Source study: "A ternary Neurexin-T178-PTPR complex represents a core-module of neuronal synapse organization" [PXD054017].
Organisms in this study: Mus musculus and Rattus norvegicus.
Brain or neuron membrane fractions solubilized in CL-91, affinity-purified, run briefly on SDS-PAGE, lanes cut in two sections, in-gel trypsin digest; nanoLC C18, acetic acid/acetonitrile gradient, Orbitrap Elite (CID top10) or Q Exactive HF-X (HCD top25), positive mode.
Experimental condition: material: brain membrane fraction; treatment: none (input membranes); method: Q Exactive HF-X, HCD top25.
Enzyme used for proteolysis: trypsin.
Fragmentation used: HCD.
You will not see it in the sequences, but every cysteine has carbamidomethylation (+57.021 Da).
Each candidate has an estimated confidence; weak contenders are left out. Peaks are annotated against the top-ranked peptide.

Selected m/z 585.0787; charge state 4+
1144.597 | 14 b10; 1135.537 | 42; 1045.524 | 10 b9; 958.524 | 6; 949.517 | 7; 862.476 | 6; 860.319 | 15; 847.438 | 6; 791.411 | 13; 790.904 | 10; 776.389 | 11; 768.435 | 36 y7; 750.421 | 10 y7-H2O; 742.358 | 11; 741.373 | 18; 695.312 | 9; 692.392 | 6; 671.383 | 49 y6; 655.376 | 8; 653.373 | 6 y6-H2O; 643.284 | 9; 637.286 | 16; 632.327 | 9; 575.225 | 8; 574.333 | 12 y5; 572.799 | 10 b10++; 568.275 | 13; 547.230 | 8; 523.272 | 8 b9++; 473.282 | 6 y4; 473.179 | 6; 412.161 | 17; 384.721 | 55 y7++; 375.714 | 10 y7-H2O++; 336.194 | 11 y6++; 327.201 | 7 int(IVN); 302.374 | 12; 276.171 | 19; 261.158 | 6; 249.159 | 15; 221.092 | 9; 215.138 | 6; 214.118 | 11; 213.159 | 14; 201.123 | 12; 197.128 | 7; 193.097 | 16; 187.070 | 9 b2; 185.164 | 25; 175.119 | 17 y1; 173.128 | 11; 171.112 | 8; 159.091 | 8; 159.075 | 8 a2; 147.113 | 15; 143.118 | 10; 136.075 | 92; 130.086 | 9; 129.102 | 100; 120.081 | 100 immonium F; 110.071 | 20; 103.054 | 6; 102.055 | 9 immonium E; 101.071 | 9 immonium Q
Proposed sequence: GEINFKDIQVIVNVPPTVQAR [90%]
Formula: C105H173N29O31
Error: +0.2 ppm
Neutral mass: 2336.286 Da
Stretches of unproven order: G1-E2, I3-Q9, I11-V14, V18-A20